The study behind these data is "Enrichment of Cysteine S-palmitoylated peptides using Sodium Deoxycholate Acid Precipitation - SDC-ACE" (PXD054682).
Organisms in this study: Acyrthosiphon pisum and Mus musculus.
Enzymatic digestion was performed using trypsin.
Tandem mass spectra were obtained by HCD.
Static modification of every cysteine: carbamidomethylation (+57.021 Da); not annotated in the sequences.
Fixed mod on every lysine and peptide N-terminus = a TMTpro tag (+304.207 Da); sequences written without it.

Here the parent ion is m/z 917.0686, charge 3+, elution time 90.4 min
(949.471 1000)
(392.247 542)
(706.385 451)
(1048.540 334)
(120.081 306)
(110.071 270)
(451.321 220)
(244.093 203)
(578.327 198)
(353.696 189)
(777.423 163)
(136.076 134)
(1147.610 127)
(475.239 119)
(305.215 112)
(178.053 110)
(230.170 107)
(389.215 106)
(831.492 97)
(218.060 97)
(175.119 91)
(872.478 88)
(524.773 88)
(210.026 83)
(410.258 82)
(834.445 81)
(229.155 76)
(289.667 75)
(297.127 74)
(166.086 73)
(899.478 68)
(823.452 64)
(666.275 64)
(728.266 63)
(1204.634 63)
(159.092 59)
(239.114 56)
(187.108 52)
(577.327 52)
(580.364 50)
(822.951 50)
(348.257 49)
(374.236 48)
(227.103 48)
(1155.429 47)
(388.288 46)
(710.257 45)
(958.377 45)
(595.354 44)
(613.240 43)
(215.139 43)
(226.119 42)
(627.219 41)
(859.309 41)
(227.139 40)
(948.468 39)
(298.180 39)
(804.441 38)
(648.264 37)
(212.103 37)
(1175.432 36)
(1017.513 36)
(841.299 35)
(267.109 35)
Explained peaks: b6 949.471, b1 392.247, b3 706.385, b7 1048.540, immonium F 120.081, immonium H 110.071, int(NE) 244.093, b2 578.327, b4 777.423, b8 1147.610, whole tag 305.215, int(GC) 218.060, b5 834.445, y2 297.127, y1 166.086, y5 666.275, b9 1204.634, immonium W 159.092, int(HT) 239.114, y9 1155.429, y16^2 958.377, y5-18 648.264, int(EH) 267.109
Putative peptide: SWQAGDVVGCMVDMNEHTMMF [99%]
Molecular formula: C110[13C]7H178N28[15N]2O36S5
Intensity explained: 61%
Bond coverage: 13 of 20
From protein: Ryanodine receptor 2 (Ryr2, E9Q401)
Measured neutral mass: 2748.184 Da
Peptide ends: one end was not made by the enzyme
Residues the ladder does not order: C10-V12, D13-E16, H17-M19